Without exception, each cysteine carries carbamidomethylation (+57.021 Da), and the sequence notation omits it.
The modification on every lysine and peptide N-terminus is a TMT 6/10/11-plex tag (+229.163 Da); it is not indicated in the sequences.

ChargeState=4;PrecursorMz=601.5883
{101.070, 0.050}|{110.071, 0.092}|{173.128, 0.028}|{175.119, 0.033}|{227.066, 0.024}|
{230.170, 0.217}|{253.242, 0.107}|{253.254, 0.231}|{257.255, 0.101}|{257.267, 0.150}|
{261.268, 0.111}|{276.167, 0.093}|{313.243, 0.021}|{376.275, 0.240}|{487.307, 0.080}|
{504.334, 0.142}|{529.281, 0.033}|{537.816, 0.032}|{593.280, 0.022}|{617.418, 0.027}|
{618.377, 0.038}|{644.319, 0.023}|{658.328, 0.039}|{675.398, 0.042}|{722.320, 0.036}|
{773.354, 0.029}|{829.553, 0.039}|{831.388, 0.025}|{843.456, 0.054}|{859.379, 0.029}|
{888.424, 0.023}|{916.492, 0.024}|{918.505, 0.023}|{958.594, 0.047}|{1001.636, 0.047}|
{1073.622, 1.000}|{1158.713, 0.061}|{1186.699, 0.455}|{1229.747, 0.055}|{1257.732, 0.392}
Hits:
  KLEEDLAIQDDGNQK [firm, 99%]
Modifications: only the fixed ones
Formula: C95[13C]12H178N23[15N]3O35
Mass error: -0.9 ppm
Intensity explained: 67%
Cleavages seen: 9 of 14
Neutral mass: 2402.324 Da
Order not shown by the fragments: K1-E3, I8-D11
Peak labels:
1073.622,b5
1186.699,b6
1257.732,b7
376.275,y1
230.170,whole tag
504.334,y2
487.307,y2-NH3
1158.713,a6
1229.747,a7
101.070,imm Q
958.594,b4
675.398,y4
829.553,b3
618.377,y3
888.424,y6-NH3

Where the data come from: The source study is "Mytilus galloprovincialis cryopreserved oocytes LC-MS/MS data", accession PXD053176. Taxon: Mytilus galloprovincialis. Conditions of this sample: material: oocytes; multiplexed conditions: seawater control, DMSO 1.5 M, ethylene glycol 1.5 M, each cryoprotectant with flash freezing or monitored slow freezing; fraction: 3. Enzymatic digestion was performed using trypsin. For these measurements the instrument was LTQ Orbitrap Elite.